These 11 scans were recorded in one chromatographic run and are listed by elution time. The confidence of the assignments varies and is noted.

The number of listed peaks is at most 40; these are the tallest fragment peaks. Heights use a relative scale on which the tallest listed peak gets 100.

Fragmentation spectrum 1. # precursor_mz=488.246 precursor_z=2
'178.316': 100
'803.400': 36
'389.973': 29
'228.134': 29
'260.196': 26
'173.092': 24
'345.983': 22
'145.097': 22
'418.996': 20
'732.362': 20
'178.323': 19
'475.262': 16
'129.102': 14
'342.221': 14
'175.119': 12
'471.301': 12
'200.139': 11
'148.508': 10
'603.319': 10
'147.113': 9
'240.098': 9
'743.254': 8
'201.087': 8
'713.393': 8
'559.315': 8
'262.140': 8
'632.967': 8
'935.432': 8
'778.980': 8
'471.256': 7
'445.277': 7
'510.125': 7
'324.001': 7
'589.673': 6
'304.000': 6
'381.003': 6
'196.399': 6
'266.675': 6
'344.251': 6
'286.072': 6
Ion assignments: [(175.119, "y1 +R"), (475.262, "y4 +VNS"), (603.319, "y5 +Q"), (732.362, "y6 +E"), (803.400, "y7 +A"), (173.092, "b2 +TA"), (145.097, "a2")]
Proposed sequence: TAAEQVNSR - high
Modified residues: none
Calculated monoisotopic mass: 974.4781 Da
Residues the ladder does not order: T1-A2, V6-S8

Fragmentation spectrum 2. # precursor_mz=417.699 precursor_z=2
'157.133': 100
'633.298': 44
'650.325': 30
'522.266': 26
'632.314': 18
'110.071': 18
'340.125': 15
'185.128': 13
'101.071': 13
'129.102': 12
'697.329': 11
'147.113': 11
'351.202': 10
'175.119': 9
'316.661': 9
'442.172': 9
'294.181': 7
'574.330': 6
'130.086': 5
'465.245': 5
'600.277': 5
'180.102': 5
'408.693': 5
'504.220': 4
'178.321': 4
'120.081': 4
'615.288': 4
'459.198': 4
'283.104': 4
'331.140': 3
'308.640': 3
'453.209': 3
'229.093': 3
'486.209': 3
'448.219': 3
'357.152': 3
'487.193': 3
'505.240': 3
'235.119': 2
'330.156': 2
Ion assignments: no ion series assigned
Proposed sequence: not identified

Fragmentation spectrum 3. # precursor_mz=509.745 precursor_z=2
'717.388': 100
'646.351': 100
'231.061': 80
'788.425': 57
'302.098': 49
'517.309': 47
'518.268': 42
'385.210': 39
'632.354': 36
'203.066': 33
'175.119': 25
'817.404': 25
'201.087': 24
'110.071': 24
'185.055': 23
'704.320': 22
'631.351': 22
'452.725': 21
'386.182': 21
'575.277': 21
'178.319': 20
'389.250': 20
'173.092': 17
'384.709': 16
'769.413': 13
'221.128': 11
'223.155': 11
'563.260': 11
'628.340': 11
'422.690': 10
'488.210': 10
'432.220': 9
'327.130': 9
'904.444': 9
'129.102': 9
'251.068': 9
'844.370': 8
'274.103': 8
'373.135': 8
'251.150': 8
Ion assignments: no ion series assigned
Proposed sequence: none found

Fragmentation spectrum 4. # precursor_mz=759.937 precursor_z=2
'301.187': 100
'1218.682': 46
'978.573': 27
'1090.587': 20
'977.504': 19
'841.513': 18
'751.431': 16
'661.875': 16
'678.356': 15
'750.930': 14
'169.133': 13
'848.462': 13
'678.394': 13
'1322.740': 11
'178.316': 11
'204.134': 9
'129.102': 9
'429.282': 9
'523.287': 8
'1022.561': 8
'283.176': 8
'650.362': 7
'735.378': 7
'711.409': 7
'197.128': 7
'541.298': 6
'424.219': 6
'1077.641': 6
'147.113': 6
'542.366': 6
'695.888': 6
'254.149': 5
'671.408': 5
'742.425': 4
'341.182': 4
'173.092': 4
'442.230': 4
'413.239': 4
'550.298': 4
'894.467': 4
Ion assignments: no ion series assigned
Proposed sequence: unidentified

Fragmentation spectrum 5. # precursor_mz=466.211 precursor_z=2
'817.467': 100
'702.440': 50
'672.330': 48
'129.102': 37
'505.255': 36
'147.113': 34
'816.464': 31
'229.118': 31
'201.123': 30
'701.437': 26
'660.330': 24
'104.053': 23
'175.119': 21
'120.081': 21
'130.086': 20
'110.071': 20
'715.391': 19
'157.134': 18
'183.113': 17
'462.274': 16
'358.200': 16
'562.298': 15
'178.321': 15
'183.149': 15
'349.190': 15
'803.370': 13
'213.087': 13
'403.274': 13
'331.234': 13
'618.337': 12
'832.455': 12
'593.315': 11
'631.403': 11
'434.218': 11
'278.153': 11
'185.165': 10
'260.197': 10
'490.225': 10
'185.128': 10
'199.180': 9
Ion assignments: no ion series assigned
Proposed sequence: unassigned
Some peaks fit a peptide that may have been co-isolated: LRTEGDMMLAMK, 3+, precursor 465.90. Ions: y1 147.113, y2 278.153, y3 349.190, y4 462.274, y5 593.315, b6 672.330, b7 803.370

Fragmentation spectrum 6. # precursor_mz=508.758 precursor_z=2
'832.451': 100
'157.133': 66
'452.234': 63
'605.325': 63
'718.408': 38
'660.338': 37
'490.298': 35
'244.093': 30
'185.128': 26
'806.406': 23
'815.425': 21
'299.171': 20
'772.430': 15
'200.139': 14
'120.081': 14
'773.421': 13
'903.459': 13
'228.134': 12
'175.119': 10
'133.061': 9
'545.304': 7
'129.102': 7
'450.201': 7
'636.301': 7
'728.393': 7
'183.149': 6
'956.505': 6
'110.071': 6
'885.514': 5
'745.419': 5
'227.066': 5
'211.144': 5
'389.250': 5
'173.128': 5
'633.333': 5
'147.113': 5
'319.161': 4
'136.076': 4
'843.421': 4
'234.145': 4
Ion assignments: [(147.113, "y1 +K"), (319.161, "y3 +GD"), (450.201, "y4 +M"), (660.338, "y6 +PL"), (773.421, "y7 +L"), (244.093, "b2 +DQ"), (129.102, "y1-H2O"), (227.066, "b2-NH3")]
Proposed sequence: DQLPLMGDK - high
Modified residues: none
Calculated monoisotopic mass: 1015.5008 Da
Residues the ladder does not order: D1-Q2, P4-L5, G7-D8

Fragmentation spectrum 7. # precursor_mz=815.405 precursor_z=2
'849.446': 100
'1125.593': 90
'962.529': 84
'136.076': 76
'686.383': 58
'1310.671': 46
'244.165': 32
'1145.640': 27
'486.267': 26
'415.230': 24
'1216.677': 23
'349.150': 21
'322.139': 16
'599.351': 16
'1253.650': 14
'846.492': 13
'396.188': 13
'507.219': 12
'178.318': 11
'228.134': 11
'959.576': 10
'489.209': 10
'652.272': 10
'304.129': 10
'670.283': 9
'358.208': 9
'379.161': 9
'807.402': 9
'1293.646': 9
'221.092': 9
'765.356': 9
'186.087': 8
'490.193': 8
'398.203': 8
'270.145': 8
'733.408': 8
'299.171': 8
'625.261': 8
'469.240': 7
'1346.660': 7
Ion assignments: no ion series assigned
Proposed sequence: not identified

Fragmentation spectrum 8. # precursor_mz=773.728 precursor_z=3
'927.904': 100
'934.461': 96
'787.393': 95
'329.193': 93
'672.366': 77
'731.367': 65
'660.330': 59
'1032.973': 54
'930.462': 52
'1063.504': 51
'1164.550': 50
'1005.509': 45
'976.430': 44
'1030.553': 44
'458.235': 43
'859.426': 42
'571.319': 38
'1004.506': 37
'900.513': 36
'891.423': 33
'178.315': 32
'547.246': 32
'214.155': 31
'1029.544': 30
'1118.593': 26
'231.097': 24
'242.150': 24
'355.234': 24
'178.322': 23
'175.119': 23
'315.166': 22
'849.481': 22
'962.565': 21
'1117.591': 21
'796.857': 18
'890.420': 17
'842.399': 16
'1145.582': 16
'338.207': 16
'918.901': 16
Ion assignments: no ion series assigned
Proposed sequence: not identified

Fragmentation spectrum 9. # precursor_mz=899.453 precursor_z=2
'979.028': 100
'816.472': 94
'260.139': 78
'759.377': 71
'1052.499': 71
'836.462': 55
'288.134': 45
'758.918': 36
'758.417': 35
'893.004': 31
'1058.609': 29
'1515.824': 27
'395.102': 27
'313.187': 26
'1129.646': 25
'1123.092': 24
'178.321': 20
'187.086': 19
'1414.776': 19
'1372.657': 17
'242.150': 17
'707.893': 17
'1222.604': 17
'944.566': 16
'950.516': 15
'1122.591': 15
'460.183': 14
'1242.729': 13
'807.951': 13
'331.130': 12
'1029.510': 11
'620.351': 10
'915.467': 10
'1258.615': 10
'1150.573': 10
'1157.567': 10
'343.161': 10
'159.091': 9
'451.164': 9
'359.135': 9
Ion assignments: [(1052.499, "y9"), (1222.604, "y11 +GL")]
Proposed sequence: LFSDIGLPPINPEDDR - low

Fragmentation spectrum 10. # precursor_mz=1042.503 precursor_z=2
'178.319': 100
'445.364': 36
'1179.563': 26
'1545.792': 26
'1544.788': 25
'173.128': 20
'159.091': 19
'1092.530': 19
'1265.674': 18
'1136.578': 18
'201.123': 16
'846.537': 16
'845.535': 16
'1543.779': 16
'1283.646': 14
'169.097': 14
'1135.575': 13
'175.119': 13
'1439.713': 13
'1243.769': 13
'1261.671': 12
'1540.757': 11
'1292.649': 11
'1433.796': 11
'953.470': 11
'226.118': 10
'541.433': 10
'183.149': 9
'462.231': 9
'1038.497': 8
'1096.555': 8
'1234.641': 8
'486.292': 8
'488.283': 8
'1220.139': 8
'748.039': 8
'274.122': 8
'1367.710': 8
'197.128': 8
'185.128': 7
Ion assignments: [(175.119, "y1 +R"), (462.231, "y4 +GTE"), (1092.530, "y10"), (1179.563, "y11 +S"), (1292.649, "y12 +L"), (1439.713, "y13 +F"), (1540.757, "y14 +T"), (159.091, "immonium W")]
Proposed sequence: ELDWTFLSPSALFDGTER - high
Modified residues: none
Calculated monoisotopic mass: 2082.9898 Da
Residues the ladder does not order: E1-W4, P9-D14, G15-E17

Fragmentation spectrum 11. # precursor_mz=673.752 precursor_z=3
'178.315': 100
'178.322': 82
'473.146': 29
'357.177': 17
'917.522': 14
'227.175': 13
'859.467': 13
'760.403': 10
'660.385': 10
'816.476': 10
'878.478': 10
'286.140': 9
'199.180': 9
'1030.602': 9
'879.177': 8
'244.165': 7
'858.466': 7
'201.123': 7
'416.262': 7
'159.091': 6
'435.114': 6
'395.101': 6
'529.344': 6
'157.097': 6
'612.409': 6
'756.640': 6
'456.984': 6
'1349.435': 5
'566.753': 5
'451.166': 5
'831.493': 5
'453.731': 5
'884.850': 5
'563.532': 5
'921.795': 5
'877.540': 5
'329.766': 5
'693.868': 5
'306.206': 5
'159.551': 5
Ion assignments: [(416.262, "y4"), (529.344, "y5 +L"), (660.385, "y6 +M"), (816.476, "y8 +GV"), (917.522, "y9 +T"), (1030.602, "y10 +L"), (227.175, "b2 +II"), (831.493, "y17-H2O++"), (199.180, "a2")]
Proposed sequence: IILPTGLPAILTGVMLAVAR - high
Modified residues: none
Calculated monoisotopic mass: 2018.2326 Da
Residues the ladder does not order: L3-I10, G13-V14, A17-R20

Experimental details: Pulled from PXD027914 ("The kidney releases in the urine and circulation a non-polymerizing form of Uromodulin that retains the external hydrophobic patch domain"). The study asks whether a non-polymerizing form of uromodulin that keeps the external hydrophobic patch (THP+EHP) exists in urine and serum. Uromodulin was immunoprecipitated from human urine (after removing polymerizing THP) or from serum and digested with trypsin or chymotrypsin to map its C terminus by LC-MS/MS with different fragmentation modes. The sample: organism: Homo sapiens; method: Orbitrap Fusion Lumos, trypsin digest, EThcD. Digestion was done with trypsin. Precursor fragmentation: HCD.